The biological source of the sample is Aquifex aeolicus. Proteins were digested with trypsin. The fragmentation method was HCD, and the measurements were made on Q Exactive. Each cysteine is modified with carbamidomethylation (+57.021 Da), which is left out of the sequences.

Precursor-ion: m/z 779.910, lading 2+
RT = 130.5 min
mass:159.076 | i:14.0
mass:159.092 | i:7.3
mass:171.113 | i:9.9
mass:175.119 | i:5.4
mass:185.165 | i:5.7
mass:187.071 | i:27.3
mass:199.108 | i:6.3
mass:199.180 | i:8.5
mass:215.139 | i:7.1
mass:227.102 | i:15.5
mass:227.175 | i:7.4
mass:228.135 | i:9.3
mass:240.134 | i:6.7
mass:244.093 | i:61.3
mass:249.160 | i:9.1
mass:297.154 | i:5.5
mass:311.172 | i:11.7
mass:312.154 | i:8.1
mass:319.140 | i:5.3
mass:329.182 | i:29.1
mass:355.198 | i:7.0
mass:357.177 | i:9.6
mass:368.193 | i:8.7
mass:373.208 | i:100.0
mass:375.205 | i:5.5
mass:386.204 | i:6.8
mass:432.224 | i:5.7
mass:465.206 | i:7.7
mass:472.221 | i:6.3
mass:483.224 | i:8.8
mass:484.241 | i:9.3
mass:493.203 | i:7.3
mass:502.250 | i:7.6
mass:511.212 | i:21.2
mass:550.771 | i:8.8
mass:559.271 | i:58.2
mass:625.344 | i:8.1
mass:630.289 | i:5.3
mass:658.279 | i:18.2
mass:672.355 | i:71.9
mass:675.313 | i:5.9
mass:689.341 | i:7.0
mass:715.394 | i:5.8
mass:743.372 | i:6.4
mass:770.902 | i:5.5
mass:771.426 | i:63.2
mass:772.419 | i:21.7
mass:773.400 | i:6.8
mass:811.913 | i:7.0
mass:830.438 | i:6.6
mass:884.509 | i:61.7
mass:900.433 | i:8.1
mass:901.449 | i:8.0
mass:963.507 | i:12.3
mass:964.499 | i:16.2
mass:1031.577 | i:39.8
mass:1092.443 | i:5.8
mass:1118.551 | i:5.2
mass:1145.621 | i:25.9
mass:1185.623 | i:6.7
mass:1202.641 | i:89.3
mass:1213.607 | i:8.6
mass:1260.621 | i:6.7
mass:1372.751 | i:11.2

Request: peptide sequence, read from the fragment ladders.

Charge 2+ and m/z 779.910 put the neutral mass of the precursor at 1557.805 Da.

y ladder as read from the C-terminus, with water plus a proton (19.018) as the base:
y(n) 373.208: +354.190 = unidentified residues
y(n) 502.250: +129.042 = E
y(n) 559.271: +57.021 = G
y(n) 672.355: +113.084 = L/I
y(n) 771.426: +99.071 = V
y(n) 884.509: +113.083 = L/I
y(n) 1031.577: +147.068 = F
y(n) 1145.621: +114.044 = N
y(n) 1202.641: +57.020 = G
y(n) 1372.751: +170.110 = a gap, perhaps A + V, or G + L/I
Delta mass, final y ion to intact peptide (MH+): 186.06 = a gap, perhaps W, or A + D, or E + G

b ions read from the N-terminal end; the starting point is a proton (1.007):
b(n) 187.071: +186.064 = a gap, perhaps W, or A + D, or E + G
b(n) 244.093: +57.022 = G
b(n) 357.177: +113.084 = L/I
b(n) 675.313: +318.136 = unidentified residues

Putting the steps together: [186.064]GLGNFLVLGE[354.190]. This is not a full sequence. Mass does not tell L from I, so L stands for either.

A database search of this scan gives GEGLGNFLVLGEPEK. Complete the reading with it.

- GE: calculated 186.064, observed 186.064
- PEK: calculated 354.190, observed 354.190
Calculated mass 1557.804 Da; observed 1557.805 Da.

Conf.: firm, 99%
Peaks accounted for: y3 (373.21) | y4 (502.25) | y5 (559.27) | y6 (672.36) | y7 (771.43) | y8 (884.51) | y9 (1031.58) | y10 (1145.62) | y11 (1202.64) | y13 (1372.75) | b2 (187.07) | b3 (244.09) | b4 (357.18) | b7 (675.31) | y3-H2O (355.20) | y4-H2O (484.24) | y11-NH3 (1185.62) | b6-NH3 (511.21) | b7-NH3 (658.28) | a2 (159.08) | a4 (329.18) | precursor-H2O++ (770.90) | internal GL (171.11) | internal EP-CO (199.11) | internal EP (227.10) | internal GLG (228.14) | internal GNF (319.14) | internal NFL (375.21) | internal LGNF (432.22)